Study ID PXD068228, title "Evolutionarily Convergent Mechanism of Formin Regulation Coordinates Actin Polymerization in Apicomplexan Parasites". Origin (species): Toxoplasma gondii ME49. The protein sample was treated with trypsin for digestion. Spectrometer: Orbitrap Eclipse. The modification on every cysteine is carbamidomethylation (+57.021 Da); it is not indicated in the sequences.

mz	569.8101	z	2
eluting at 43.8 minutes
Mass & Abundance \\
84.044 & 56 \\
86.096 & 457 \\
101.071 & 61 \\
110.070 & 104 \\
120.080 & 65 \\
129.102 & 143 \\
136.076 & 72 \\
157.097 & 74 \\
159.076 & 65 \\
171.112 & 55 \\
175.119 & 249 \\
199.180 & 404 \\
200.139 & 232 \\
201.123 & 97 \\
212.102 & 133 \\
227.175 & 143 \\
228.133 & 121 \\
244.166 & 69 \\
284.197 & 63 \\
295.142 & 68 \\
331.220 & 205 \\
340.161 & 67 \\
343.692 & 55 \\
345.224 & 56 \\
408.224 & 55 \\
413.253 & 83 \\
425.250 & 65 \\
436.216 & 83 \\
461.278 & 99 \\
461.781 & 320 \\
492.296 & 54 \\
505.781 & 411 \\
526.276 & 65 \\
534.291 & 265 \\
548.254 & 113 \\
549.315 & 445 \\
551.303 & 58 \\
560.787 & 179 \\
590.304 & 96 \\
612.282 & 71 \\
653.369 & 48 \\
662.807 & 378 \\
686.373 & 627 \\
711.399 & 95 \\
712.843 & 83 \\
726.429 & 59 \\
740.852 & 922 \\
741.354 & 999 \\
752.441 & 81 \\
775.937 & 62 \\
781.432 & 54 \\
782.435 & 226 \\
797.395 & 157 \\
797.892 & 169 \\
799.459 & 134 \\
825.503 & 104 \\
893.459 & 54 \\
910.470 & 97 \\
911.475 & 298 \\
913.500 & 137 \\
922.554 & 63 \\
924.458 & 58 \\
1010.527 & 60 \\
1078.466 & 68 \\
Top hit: AGPNLHGFIGR, probability 0.99
Modified residues: none
Elemental formula: C51H79N17O13
Calculated monoisotopic mass: 1137.6043 Da
Matched intensity: 34%
Bonds covered: 9 of 10
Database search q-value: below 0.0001
Protein match: Cytochrome c, putative (TGME49_219750, A0A125YIF5)
Position in protein: 40-50
Species: Toxoplasma gondii
Order taken from the database: I9-G10
Fragment assignments: {"86.10": "imm L/I", "101.07": "a2", "110.07": "imm H", "120.08": "imm F", "175.12": "y1", "340.16": "b4", "343.69": "y6^2+", "345.22": "y3", "436.22": "b5-NH3", "492.30": "y4", "505.78": "y9^2+", "534.29": "y10^2+", "549.32": "y5", "590.30": "b6", "686.37": "y6", "782.44": "y7-NH3", "799.46": "y7", "913.50": "y8"}